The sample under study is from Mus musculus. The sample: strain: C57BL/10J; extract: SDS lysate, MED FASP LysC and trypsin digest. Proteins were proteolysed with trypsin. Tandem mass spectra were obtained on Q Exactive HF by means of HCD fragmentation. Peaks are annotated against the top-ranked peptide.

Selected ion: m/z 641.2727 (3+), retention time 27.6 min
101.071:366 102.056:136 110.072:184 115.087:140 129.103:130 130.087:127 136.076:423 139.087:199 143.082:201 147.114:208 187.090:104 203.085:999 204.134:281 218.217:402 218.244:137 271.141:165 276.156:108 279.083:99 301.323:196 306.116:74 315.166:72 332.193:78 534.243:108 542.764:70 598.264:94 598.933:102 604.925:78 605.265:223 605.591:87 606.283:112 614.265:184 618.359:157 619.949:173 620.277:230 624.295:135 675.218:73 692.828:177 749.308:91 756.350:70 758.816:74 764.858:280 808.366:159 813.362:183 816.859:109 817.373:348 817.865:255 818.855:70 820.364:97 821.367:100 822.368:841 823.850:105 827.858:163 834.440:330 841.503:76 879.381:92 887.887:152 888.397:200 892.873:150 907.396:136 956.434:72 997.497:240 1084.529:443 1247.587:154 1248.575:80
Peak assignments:
y1 +K: 147.114
y2 +E: 276.156
y5 +SRV: 618.359
y7 +SE: 834.440
y8 +Y: 997.497
y9 +S: 1084.529
y9++: 542.764
y10 +Y: 1247.587
y10++: 624.295
y11++ +H: 692.828
y13++ +GS: 764.858
y14++ +N(deam): 822.368
y15++ +M: 887.887
b2 +M(ox)M: 279.083
b6: 675.218
y1-H2O: 129.103
y1-NH3: 130.087
y9-NH3++: 534.243
y13-NH3++: 756.350
y14-H2O++: 813.362
y15-NH3++: 879.381
imm. E: 102.056
imm. H: 110.072
imm. Y: 136.076
Best match: M(ox)MN(deam)GSHYSYSESRVEK
Confidence in the match: fairly confident, 85%
Close rivals: MM(ox)N(deam)GSHYSYSESRVEK - doubtful, 10%
Localization is not certain.
Modifications: oxidation on M1 and deamidation on N3
Elemental formula: C79H120N22O30S2
Theoretical neutral mass: 1920.7982 Da
Precursor error: -1.0 ppm
Share of listed intensity explained: 41%
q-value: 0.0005
Organism: Mus musculus
Precursor neutral mass: 1920.796 Da
Order not fixed by the main ion series: G4-S5, S10-E11, S12-V14